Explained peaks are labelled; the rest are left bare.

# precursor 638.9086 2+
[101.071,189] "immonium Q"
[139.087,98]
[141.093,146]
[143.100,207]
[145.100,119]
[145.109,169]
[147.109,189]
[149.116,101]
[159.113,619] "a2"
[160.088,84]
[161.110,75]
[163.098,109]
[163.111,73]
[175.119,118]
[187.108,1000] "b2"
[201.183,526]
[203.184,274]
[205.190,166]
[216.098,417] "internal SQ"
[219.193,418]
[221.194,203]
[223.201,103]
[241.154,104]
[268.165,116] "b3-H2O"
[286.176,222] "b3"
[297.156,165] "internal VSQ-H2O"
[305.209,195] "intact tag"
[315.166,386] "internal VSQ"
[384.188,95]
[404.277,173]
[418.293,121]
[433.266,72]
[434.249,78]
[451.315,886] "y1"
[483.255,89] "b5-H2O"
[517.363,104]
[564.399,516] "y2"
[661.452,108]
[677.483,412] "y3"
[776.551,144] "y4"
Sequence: SVVSQVILK[iTRAQ8plex] (confidence 0.99)
Modified residues: an iTRAQ 8-plex tag on K9
Chemical formula: C51[13C]7H105N14[15N]O16
Monoisotopic mass: 1275.8069 Da
Precursor error: -3.3 ppm
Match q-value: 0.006
Source protein: Allophycocyanin-B (apcD, B0JUJ7)
Position in protein: 2-10
Protein's organism: Microcystis aeruginosa
Precursor neutral mass: 1275.803 Da
Order taken from the database: S1-V2, S4-Q5

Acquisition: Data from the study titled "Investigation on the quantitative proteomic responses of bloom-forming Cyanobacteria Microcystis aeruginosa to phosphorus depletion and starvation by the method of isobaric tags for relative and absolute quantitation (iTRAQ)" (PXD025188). This sample is of Microcystis aeruginosa origin. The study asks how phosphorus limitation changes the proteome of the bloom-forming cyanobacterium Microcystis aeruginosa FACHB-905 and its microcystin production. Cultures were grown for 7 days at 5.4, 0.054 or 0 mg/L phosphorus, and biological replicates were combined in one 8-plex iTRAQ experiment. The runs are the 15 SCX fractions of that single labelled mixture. The sample: strain: FACHB-905; material: cells; medium: BG-11 with varied phosphorus; time: 7 days; mixed conditions: phosphorus 5.4 mg/L (2 replicates), 0.054 mg/L (3 replicates), 0 mg/L (3 replicates); fraction: SCX fraction 6. Enzyme used for proteolysis: trypsin. Fragmentation by HCD; spectra measured on Q Exactive HF.